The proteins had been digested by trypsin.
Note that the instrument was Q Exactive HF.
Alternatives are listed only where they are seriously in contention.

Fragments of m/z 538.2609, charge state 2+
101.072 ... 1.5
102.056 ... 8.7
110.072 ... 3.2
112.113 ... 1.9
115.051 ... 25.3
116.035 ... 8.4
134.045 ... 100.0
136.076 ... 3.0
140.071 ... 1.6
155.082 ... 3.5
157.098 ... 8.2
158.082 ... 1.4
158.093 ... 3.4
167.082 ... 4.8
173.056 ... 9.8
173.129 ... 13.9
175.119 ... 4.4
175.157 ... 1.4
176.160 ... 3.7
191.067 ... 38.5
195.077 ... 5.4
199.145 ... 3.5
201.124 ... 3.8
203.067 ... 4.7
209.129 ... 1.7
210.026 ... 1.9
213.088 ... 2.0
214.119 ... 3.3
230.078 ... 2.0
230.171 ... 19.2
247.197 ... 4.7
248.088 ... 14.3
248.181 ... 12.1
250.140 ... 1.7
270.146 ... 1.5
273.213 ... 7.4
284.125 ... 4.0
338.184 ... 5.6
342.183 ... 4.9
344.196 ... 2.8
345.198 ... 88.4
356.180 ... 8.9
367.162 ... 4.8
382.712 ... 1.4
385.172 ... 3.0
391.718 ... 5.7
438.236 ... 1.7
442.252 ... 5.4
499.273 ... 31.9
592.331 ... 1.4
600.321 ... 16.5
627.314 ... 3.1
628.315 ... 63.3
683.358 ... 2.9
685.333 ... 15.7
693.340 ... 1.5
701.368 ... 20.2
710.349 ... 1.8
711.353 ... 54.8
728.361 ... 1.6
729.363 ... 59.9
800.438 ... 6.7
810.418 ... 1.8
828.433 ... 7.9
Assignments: 134.045 = y1 +D | 191.067 = y2 +G | 248.088 = y3 +G | 345.198 = b1 +[TMT6plex]-D | 442.252 = b2 +P | 499.273 = b3 +G | 628.315 = b4 +E | 729.363 = b5 +T | 828.433 = b6 +V | 116.035 = y1-H2O | 173.056 = y2-H2O | 230.078 = y3-H2O | 711.353 = b5-H2O | 810.418 = b6-H2O | 600.321 = a4 | 701.368 = a5 | 800.438 = a6 | 115.051 = internal GG | 155.082 = internal PG | 157.098 = internal VG | 173.129 = internal TV-CO | 201.124 = internal TV | 214.119 = internal VGG | 284.125 = internal PGE | 385.172 = internal PGET | 102.056 = E immonium | 230.171 = whole tag
Matches: {"[TMT6plex]-DPGETVGGD": "99%"}
Modified residues: a TMT 6/10/11-plex tag on the N-terminus; Elemental formula: C41[13C]4H71N10[15N]O19; Theoretical neutral mass: 1074.5032 Da; Precursor error: +3.7 ppm; Cleavages seen: 8 of 8; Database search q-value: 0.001; Specificity: one end was not made by the enzyme; Order taken from the database: none